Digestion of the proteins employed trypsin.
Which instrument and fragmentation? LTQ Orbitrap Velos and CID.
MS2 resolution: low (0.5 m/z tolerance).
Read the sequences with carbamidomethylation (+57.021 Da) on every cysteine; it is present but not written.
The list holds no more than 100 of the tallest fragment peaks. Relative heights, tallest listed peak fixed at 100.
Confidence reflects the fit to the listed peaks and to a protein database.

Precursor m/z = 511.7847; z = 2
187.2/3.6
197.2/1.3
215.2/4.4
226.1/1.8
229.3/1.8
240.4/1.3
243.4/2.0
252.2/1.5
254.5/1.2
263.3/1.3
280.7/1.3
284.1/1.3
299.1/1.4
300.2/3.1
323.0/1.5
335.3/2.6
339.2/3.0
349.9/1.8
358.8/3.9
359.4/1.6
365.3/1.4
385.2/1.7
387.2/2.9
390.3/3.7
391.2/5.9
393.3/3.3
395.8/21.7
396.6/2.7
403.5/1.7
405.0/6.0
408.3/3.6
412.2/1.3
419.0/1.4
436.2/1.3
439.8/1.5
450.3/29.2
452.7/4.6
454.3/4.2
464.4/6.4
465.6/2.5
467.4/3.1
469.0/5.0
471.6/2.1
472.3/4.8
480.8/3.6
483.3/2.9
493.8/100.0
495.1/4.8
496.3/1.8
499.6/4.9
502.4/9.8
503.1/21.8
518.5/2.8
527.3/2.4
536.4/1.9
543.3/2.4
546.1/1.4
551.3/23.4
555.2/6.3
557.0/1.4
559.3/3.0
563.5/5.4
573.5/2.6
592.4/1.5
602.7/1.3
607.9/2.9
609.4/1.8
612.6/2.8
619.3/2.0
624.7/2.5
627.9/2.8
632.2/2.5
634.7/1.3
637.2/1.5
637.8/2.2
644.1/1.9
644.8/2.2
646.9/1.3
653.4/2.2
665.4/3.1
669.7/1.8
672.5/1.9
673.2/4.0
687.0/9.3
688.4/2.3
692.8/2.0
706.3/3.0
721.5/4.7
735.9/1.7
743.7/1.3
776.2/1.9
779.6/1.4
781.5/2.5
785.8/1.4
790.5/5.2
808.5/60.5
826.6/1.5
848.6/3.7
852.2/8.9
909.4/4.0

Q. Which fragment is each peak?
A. 393.3: y3 +FAR, 450.3: y4 +G, 551.3: y5 +T, 721.5: y7 +GL, 808.5: y8 +S, 215.2: b2 +IT, 472.3: b5 +SGL, 573.5: b6 +T, 848.6: b9 +GFA, 790.5: y8-H2O, 395.8: y8-H2O²⁺, 454.3: b5-H2O, 187.2: a2, 503.1: prec-H2O²⁺

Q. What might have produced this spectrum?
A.
1. ITSGLTGFAR [99%]

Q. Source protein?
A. WSC domain-containing protein (BN1708_009597, A0A0G4KIU6), residues 274 to 283 (other genes whose proteins hold it: 1).

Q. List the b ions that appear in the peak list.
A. b2, b5, b6 and b9.

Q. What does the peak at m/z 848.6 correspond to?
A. Peak at m/z 848.6, assigned b9: the first 9 residues (ITSGLTGFA), charge 1+.